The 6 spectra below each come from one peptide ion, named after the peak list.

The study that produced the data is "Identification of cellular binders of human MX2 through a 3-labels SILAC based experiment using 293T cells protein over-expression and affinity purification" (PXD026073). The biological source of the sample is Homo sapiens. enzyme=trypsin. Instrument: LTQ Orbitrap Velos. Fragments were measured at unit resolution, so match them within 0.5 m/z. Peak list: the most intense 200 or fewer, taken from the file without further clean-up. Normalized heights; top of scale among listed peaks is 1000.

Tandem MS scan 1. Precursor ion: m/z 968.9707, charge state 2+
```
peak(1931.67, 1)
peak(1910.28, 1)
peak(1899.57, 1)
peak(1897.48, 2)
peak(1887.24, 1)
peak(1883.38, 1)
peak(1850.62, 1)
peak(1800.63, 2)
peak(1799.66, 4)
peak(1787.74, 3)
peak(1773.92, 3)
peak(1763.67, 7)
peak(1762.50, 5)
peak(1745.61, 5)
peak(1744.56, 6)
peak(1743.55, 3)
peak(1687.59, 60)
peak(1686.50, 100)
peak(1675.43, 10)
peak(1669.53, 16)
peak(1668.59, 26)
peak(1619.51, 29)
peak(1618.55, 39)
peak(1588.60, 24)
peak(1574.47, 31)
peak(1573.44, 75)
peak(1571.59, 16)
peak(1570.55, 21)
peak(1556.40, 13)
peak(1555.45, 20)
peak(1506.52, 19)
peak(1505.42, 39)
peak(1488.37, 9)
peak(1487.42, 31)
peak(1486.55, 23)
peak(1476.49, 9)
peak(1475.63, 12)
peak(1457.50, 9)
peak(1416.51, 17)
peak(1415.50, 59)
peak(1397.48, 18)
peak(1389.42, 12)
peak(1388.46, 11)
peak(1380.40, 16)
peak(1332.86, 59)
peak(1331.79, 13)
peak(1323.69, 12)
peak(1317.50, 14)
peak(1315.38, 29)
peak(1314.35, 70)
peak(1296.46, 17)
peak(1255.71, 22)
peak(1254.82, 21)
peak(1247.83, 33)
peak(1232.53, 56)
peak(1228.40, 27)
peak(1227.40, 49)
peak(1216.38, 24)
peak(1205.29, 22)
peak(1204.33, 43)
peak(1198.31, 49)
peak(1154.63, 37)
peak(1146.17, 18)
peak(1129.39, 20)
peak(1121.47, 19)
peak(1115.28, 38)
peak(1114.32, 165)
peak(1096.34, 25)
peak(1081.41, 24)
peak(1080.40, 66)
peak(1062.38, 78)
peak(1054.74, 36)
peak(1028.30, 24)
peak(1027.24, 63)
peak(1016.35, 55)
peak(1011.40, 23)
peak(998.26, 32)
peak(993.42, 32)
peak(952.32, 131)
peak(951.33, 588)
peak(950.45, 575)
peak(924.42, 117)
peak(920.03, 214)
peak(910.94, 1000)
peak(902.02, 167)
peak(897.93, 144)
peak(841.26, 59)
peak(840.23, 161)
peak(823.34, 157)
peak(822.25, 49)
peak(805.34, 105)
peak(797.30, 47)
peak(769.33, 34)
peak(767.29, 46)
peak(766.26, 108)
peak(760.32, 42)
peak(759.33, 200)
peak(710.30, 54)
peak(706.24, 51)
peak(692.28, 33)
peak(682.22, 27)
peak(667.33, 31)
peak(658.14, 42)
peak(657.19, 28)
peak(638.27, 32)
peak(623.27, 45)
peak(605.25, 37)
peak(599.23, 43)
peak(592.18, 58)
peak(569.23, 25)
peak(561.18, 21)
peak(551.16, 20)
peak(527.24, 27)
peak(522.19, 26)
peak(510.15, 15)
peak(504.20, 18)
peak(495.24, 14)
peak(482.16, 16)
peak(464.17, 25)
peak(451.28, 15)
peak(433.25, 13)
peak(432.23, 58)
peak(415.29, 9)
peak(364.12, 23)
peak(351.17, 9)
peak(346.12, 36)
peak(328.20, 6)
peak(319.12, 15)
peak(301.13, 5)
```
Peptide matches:
1. HIISATSLSTS[Phospho]PTELGSR: 98%
Fragment ions: 346.12 is b3-H2O, 364.12 is b3, 432.23 is y4, 522.19 is b5, 561.18 is y5, 605.25 is b6-H2O, 623.27 is b6, 682.22 is a7, 692.28 is b7-H2O, 710.30 is b7, 759.33 is y7, 760.32 is y7 isotope, 805.34 is b8-H2O, 823.34 is b8, 920.03 is precursor-H3PO4++, 993.42 is b10-H2O, 1011.40 is b10, 1016.35 is y10-H3PO4, 1027.24 is y9, 1028.30 is y9 isotope, 1080.40 is b11-H3PO4, 1081.41 is b11-H3PO4 isotope, 1096.34 is y10-H2O, 1114.32 is y10, 1115.28 is y10 isotope, 1129.39 is y11-H3PO4, 1216.38 is y12-H3PO4, 1227.40 is y11, 1228.40 is y11 isotope, 1314.35 is y12, 1315.38 is y12 isotope, 1317.50 is y13-H3PO4, 1415.50 is y13, 1416.51 is y13 isotope, 1475.63 is y15-H3PO4, 1476.49 is y15-H3PO4 isotope, 1486.55 is y14, 1487.42 is b14-H2O, 1488.37 is b14-H2O isotope, 1505.42 is b14, 1506.52 is b14 isotope, 1573.44 is y15, 1574.47 is y15 isotope, 1588.60 is y16-H3PO4, 1618.55 is b15, 1619.51 is b15 isotope, 1668.59 is y16-H2O, 1686.50 is y16, 1687.59 is y16 isotope

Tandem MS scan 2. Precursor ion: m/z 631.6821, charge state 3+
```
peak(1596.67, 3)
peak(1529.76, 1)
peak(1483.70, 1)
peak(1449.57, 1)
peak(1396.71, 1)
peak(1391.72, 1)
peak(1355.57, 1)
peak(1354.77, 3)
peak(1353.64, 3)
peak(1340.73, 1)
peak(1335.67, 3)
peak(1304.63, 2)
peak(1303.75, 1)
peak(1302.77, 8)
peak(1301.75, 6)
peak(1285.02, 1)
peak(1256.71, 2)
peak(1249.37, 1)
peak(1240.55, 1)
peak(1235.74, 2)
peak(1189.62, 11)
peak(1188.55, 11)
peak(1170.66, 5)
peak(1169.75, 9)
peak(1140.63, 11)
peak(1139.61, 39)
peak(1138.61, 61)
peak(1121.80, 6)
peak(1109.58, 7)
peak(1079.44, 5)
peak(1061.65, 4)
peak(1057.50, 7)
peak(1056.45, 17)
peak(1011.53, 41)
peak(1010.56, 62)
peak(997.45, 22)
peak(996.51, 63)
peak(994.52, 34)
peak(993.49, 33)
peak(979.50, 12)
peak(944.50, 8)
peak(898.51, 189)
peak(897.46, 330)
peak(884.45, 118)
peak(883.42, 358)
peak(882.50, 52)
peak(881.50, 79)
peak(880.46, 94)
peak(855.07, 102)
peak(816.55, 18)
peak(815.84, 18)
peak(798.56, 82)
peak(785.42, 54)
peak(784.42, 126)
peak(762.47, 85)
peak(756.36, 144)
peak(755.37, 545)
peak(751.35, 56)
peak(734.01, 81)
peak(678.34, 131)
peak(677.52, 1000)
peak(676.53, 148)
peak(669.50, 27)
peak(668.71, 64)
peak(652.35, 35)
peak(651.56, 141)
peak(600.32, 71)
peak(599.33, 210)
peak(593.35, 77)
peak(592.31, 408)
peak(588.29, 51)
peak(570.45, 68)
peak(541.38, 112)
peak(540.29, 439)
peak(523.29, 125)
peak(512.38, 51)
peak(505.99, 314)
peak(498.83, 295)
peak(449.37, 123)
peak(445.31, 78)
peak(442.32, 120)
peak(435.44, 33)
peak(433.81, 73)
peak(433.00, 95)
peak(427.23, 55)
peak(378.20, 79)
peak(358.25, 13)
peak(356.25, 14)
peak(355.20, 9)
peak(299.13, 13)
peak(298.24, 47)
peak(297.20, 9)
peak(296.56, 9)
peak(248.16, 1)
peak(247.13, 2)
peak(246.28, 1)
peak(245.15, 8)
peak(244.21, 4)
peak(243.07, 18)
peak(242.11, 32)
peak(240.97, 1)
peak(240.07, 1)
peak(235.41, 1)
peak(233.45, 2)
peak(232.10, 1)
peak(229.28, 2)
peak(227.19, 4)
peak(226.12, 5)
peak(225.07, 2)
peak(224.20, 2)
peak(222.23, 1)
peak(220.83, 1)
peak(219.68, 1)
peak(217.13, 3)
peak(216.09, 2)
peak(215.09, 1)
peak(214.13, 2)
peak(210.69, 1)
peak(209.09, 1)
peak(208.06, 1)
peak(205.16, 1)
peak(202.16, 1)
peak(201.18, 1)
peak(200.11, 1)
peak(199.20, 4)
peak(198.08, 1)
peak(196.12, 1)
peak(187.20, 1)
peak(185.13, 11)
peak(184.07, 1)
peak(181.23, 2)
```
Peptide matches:
1. LANQIPFIIQYFM[Oxidation]LR[Label:13C(6)15N(4)]: 99%
Fragment ions: 298.24 is y2, 378.20 is y5++, 442.32 is y6++, 445.31 is y3, 449.37 is b8++, 498.83 is y7++, 505.99 is b9++, 512.38 is a5, 523.29 is b5-NH3, 540.29 is b5, 541.38 is b5 isotope, 592.31 is y4, 593.35 is y4 isotope, 651.56 is b11++, 677.52 is y10++, 734.01 is y11++, 755.37 is y5, 756.36 is y5 isotope, 784.42 is b7, 785.42 is b7 isotope, 798.56 is b13++, 855.07 is y13++ or b14++, 880.46 is b8-NH3, 883.42 is y6, 884.45 is y6 isotope, 897.46 is b8, 898.51 is b8 isotope, 993.49 is b9-NH3, 996.51 is y7, 997.45 is y7 isotope, 1010.56 is b9, 1011.53 is b9 isotope, 1138.61 is b10, 1139.61 is b10 isotope

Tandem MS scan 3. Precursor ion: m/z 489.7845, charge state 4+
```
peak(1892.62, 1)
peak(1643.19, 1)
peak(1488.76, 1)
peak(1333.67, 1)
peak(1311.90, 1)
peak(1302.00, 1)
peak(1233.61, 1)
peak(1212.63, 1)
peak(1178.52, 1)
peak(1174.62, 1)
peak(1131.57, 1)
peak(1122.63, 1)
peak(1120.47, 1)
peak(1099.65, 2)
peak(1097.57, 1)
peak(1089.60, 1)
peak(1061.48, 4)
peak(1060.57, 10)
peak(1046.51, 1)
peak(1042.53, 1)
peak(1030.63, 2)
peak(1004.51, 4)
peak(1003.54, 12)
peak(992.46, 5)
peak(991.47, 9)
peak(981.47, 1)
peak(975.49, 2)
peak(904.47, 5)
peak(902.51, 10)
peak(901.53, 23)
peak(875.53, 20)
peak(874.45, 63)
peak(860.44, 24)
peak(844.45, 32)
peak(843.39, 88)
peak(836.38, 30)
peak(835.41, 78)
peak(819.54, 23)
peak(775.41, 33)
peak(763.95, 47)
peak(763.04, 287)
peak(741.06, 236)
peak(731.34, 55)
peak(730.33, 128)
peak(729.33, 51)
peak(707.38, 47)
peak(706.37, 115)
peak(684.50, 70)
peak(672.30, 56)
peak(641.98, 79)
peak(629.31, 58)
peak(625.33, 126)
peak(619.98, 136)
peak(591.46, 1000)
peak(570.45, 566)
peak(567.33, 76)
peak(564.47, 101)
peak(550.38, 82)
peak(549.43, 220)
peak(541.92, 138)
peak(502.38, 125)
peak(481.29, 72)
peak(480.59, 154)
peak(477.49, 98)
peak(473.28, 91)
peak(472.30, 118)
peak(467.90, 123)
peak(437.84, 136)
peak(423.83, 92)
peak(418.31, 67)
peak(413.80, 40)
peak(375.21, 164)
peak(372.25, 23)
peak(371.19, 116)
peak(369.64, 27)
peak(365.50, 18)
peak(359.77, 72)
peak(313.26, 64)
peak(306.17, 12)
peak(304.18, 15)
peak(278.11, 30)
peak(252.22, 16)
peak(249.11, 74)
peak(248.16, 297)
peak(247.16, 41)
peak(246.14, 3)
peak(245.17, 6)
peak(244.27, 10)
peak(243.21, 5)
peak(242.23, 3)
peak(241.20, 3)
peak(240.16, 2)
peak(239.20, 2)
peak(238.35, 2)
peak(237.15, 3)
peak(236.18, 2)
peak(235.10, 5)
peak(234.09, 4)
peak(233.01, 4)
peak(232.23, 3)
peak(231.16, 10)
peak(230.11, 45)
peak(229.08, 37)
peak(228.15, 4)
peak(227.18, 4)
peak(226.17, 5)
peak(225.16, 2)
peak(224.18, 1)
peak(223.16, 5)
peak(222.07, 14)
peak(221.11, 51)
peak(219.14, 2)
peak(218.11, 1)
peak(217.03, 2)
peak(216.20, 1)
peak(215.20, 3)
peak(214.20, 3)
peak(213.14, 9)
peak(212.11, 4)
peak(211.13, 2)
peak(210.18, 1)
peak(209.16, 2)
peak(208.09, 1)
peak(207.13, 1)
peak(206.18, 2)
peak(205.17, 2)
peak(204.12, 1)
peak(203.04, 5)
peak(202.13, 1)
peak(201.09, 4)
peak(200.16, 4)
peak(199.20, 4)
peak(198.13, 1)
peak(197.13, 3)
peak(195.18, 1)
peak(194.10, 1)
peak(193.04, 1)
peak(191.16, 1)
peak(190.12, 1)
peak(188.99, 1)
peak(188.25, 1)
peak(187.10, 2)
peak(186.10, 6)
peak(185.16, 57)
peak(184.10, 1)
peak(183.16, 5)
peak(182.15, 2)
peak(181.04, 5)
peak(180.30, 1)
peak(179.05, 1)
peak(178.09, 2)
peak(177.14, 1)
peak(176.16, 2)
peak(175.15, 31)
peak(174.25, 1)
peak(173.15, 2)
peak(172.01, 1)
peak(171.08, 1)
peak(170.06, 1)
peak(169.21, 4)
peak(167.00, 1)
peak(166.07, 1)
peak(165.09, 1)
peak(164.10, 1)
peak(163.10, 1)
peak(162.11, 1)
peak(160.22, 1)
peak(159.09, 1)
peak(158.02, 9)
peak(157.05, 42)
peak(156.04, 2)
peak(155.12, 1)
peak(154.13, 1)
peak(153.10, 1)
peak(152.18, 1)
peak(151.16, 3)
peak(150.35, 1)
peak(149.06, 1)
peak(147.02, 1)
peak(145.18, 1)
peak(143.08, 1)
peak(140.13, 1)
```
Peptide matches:
1. ALER[Label:13C(6)]LEGVEGVAHIIDPK[Label:2H(4)]: 99%
Fragment ions: 157.05 is a2, 185.16 is b2, 248.16 is y2, 359.77 is b6++, 413.80 is y12+++, 437.84 is b8++, 477.49 is y9++, 502.38 is b9++, 541.92 is y10++, 564.47 is b16-H2O+++, 570.45 is b16+++, 591.46 is y11++, 619.98 is y12++, 629.31 is y17+++, 741.06 is y14++ or b14++, 775.41 is b7, 874.45 is b8, 875.53 is b8 isotope

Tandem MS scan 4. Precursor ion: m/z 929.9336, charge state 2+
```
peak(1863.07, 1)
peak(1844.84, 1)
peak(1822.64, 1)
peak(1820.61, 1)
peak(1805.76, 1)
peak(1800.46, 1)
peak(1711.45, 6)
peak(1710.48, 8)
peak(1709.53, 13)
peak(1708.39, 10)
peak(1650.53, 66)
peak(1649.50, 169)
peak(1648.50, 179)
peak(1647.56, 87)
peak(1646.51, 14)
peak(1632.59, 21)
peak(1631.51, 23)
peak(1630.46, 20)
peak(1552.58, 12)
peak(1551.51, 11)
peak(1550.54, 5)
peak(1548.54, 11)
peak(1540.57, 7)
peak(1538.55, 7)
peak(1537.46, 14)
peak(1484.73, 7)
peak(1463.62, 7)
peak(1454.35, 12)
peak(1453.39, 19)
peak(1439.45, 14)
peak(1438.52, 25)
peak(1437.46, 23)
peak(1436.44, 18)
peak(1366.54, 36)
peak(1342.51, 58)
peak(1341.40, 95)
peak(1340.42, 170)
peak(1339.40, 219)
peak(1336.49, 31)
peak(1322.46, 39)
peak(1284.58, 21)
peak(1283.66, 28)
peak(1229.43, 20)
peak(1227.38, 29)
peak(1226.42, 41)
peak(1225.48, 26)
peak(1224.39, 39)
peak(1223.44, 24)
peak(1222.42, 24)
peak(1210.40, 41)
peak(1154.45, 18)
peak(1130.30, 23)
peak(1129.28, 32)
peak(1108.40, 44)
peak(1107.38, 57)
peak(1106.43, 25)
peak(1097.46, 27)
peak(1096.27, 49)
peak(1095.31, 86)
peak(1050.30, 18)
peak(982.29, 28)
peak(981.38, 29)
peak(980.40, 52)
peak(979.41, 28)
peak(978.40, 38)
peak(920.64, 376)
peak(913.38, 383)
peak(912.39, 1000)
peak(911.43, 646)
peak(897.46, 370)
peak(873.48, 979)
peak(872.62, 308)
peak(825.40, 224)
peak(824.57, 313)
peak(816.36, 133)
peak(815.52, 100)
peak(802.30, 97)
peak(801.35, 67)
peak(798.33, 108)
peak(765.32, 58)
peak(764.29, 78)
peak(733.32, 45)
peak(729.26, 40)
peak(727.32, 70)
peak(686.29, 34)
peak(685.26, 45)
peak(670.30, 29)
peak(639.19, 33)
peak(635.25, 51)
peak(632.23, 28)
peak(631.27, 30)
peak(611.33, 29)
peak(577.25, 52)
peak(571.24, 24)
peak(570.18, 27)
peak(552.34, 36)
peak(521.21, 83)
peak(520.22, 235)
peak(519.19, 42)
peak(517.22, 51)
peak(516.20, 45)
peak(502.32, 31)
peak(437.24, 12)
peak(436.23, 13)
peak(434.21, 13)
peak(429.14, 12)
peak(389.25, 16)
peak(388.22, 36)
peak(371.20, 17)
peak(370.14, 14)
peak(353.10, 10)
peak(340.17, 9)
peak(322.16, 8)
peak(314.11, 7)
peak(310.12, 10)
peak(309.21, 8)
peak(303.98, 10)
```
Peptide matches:
1. LPPNTNDEVDEDPTGNK[Label:2H(4)]: 99%
Fragment ions: 520.22 is y5, 521.21 is y5 isotope, 635.25 is y6, 764.29 is y7, 824.57 is y15++, 873.48 is y16++, 920.64 is precursor-H2O++, 978.40 is y9, 979.41 is y9 isotope, 980.40 is b9, 981.38 is b9 isotope, 1095.31 is b10, 1096.27 is b10 isotope, 1107.38 is y10, 1108.40 is y10 isotope, 1222.42 is y11, 1224.39 is b11, 1225.48 is b11 isotope, 1322.46 is b12-NH3, 1336.49 is y12, 1339.40 is b12, 1340.42 is b12 isotope, 1437.46 is y13, 1438.52 is y13 isotope, 1631.51 is y15-NH3, 1632.59 is y15-NH3 isotope, 1648.50 is y15, 1649.50 is y15 isotope

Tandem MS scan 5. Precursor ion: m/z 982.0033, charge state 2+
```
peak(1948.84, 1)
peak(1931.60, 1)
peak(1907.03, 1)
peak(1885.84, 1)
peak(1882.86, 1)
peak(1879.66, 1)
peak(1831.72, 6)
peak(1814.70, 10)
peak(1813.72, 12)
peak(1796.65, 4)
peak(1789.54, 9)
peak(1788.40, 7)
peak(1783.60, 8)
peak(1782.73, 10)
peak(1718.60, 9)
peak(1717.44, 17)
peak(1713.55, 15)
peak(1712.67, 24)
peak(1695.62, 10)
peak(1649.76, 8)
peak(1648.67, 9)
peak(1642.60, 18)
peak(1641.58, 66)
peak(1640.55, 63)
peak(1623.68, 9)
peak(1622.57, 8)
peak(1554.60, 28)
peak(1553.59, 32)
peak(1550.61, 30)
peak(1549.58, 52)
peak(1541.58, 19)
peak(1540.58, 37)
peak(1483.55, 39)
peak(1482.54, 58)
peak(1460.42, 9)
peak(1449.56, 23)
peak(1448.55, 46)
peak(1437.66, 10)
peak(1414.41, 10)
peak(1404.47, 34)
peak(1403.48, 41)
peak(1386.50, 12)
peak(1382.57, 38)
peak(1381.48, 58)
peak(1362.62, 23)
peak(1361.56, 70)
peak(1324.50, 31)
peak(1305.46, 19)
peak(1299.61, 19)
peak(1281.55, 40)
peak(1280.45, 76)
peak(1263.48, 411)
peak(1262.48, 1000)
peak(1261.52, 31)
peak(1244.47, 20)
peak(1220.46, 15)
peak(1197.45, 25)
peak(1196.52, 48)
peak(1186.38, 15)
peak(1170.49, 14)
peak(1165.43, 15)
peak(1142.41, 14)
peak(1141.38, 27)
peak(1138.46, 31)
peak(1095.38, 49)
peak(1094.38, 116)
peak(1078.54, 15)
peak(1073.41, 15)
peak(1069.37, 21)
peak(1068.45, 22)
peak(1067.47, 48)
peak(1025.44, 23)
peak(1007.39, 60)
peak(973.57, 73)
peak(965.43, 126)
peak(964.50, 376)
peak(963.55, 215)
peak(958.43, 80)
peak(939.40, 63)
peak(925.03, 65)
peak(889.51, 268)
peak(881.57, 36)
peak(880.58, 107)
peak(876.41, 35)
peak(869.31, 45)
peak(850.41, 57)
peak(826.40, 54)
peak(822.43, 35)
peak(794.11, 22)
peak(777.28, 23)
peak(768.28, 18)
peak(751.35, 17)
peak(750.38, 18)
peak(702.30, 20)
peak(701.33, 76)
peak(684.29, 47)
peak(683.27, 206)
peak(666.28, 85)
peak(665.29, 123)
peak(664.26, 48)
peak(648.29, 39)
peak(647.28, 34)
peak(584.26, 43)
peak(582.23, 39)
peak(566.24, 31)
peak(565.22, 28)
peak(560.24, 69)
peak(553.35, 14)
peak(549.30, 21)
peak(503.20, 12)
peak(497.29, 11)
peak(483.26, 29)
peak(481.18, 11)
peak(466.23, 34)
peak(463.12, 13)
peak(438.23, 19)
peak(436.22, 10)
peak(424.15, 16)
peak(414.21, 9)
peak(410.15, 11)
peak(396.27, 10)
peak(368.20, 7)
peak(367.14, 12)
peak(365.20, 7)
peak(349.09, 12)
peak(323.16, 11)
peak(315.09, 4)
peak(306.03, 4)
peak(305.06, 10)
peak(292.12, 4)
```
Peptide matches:
1. GTGVVTSVPSDSPDDIAALR[Label:13C(6)]: 99%
Fragment ions: 549.30 is y5, 584.26 is b7-H2O, 647.28 is y6-NH3, 664.26 is y6, 683.27 is b8-H2O, 684.29 is b8-H2O isotope, 701.33 is b8, 702.30 is b8 isotope, 876.41 is y8, 963.55 is y9, 1244.47 is y12-H2O, 1262.48 is y12, 1263.48 is y12 isotope, 1361.56 is y13, 1362.62 is y13 isotope, 1448.55 is y14, 1449.56 is y14 isotope, 1549.58 is y15, 1550.61 is y15 isotope

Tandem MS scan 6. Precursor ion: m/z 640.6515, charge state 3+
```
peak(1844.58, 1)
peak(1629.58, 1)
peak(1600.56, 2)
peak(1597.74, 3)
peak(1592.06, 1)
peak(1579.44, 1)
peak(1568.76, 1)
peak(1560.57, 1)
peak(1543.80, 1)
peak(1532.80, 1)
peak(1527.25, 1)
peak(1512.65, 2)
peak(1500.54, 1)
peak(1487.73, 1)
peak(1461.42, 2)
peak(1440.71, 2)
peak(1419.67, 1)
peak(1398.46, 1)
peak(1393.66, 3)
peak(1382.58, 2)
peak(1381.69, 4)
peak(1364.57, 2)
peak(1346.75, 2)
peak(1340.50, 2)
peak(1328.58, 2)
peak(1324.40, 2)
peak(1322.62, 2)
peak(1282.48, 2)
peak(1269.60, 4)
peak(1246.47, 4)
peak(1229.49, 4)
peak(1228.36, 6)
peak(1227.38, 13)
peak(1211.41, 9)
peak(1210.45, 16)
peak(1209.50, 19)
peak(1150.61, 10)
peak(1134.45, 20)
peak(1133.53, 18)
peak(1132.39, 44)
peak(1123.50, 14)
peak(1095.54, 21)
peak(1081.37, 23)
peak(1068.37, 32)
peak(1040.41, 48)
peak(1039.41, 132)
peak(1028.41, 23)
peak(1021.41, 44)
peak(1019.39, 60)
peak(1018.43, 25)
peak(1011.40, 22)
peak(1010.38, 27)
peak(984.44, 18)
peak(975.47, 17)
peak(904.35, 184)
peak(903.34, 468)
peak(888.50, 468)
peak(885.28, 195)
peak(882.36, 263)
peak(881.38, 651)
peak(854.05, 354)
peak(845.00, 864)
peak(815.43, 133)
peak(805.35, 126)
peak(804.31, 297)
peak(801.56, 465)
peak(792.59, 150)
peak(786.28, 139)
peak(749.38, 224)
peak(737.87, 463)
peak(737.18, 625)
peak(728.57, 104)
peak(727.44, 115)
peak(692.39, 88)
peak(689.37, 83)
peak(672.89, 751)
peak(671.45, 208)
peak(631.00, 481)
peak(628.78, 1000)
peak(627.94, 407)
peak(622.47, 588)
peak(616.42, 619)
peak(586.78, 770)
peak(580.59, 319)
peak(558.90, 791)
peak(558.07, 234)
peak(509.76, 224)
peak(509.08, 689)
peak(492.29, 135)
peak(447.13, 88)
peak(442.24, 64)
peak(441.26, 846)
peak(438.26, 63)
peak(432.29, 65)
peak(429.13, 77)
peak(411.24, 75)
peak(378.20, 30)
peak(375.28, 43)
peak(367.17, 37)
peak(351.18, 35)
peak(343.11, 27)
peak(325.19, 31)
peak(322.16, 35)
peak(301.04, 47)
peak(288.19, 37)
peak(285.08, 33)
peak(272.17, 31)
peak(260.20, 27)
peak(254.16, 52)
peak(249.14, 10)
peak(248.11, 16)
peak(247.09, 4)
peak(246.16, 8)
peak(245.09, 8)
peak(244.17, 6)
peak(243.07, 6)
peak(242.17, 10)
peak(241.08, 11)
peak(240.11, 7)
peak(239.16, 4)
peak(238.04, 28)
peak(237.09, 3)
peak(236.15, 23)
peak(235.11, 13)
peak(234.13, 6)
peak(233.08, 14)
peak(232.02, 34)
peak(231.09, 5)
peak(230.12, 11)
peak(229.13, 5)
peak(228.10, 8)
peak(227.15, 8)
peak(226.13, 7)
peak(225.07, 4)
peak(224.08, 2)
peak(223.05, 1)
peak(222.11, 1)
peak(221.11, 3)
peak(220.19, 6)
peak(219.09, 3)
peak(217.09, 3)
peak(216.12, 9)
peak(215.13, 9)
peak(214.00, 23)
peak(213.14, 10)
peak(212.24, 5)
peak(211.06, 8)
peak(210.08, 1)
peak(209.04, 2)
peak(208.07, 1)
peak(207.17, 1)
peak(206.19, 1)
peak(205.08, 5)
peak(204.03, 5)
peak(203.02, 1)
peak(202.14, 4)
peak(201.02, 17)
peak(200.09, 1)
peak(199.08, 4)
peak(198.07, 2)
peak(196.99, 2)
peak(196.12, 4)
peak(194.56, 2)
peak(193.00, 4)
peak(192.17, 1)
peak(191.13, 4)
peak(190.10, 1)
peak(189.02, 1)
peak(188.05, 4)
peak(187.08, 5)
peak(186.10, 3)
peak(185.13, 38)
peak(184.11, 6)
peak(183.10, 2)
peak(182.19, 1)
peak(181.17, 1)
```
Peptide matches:
1. SGSSQELDVK[Label:13C(6)15N(2)]PSASPQER[Label:13C(6)15N(4)]: 99%
Fragment ions: 185.13 is y1, 214.00 is b3-H2O, 232.02 is b3, 301.04 is b4-H2O, 411.24 is y11+++, 429.13 is b5-H2O, 441.26 is y8++, 447.13 is b5, 492.29 is y13+++, 509.08 is y9++, 558.90 is y10++, 616.42 is y11++, 671.45 is b7-H2O, 672.89 is y12++, 689.37 is b7, 737.18 is y13++, 786.28 is b8-H2O, 792.59 is y14-H2O++, 801.56 is y14++, 804.31 is b8, 805.35 is b8 isotope, 845.00 is y15++, 881.38 is y8, 882.36 is y8 isotope, 885.28 is b9-H2O, 888.50 is y16++, 903.34 is b9, 904.35 is b9 isotope, 1021.41 is b10-H2O, 1039.41 is b10, 1040.41 is b10 isotope